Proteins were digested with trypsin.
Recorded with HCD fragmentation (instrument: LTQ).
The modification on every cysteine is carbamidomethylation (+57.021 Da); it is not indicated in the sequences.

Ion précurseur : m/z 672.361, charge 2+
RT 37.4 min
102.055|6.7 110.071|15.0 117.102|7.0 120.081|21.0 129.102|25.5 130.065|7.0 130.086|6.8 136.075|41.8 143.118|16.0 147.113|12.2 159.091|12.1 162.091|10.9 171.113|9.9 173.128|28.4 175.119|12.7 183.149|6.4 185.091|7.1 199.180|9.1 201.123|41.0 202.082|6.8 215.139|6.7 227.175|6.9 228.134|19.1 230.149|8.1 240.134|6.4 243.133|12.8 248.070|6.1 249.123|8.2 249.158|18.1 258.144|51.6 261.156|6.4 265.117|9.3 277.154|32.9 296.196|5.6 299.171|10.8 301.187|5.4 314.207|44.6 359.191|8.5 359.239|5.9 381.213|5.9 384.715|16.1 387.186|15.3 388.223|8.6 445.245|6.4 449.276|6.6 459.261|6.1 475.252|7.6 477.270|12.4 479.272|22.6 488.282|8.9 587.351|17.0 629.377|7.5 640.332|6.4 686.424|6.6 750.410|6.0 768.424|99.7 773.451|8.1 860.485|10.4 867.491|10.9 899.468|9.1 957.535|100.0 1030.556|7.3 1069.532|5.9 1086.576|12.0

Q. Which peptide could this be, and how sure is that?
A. SGIEPSSVVELAR
Match probability: 0.99

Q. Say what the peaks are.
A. 102.055 (immonium E), 175.119 (y1), 230.149 (a3), 240.134 (b3-H2O), 258.144 (b3), 359.191 (a4), 359.239 (y3), 387.186 (b4), 479.272 (y9^2), 488.282 (y4), 587.351 (y5), 686.424 (y6), 773.451 (y7), 860.485 (y8), 957.535 (y9), 1086.576 (y10)
Another precursor seems to contribute: SILYVPPVSPSGK/2 at m/z 672.38, with 147.113 (y1), 201.123 (b2), 314.207 (b3), 475.252 (y5), 477.270 (b4), 768.424 (y8), 867.491 (y9), 1030.556 (y10)